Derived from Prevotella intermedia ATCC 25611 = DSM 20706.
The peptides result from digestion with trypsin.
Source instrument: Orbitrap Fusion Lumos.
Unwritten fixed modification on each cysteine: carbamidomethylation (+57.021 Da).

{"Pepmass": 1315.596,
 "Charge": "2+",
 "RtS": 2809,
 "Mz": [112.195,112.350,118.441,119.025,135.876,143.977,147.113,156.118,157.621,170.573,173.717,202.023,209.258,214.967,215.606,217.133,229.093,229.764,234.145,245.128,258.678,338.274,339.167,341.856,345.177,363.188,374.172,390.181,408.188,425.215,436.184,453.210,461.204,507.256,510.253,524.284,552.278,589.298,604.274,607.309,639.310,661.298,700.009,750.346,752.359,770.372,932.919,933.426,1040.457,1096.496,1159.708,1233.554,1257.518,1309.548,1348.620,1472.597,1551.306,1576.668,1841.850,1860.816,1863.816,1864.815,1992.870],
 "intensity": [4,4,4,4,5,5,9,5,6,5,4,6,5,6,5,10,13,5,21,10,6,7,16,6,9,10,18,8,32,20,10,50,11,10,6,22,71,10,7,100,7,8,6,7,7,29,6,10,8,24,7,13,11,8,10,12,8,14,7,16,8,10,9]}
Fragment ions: y1 147.113; y2 234.145; y3 363.188; y4 510.253; y5 607.309; y6 770.372; y8 1096.496; y9 1233.554; y12 1576.668; y15 1863.816; b3 339.167; b4 453.210; b5 552.278; b6 639.310; b17 1860.816; y3-H2O 345.177; y5-H2O 589.298; y6-H2O 752.359; b4-NH3 436.184; b8-NH3 750.346; a4 425.215; a5 524.284; int(PF-CO) 217.133; int(NN) 229.093; int(PF) 245.128; int(PFE) 374.172; int(PFES) 461.204; y15 iso1 1864.815
Assignment: [Gln->pyro-Glu]-QLNNVSGASSLNDNHYYYPFESK [very strong, 99%]
PTMs: cyclisation to pyroglutamate on the N-terminus
Explained intensity: 68%